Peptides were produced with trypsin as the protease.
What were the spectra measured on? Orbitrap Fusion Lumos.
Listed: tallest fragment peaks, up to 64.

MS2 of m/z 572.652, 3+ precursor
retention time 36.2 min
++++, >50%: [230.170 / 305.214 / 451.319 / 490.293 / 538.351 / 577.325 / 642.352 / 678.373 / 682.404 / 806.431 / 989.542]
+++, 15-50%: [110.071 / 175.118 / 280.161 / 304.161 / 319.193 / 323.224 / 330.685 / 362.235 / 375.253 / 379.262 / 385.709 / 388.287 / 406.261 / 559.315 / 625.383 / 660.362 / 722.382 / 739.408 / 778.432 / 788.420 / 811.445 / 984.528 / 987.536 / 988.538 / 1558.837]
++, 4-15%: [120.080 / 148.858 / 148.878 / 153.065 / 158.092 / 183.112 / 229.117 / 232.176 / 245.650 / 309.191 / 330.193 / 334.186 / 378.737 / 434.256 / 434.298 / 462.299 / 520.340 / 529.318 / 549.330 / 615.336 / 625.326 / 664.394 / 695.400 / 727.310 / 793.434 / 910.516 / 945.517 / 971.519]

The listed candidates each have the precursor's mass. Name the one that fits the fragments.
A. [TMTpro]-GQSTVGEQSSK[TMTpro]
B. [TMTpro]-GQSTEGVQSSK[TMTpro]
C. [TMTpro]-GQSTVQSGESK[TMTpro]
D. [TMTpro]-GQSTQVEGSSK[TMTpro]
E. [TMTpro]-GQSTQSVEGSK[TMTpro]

Candidate D.

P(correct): 99%
Peak identities: int. VE (229.117); tag ion (305.214); b_1+ (362.235); y_1+ (451.319); a_2+ (462.299); b_2+ (490.293); y_2-H2O+ (520.340); y_2+ (538.351); a_3+ (549.330); b_3-H2O+ (559.315); b_3+ (577.325); y_3+ (625.383); b_4-H2O+ (660.362); y_4-H2O+ (664.394); b_4+ (678.373); y_4+ (682.404); a_5+ (778.432); b_5-H2O+ (788.420); y_5-H2O+ (793.434); b_5+ (806.431); y_5+ (811.445); y_6+ (910.516)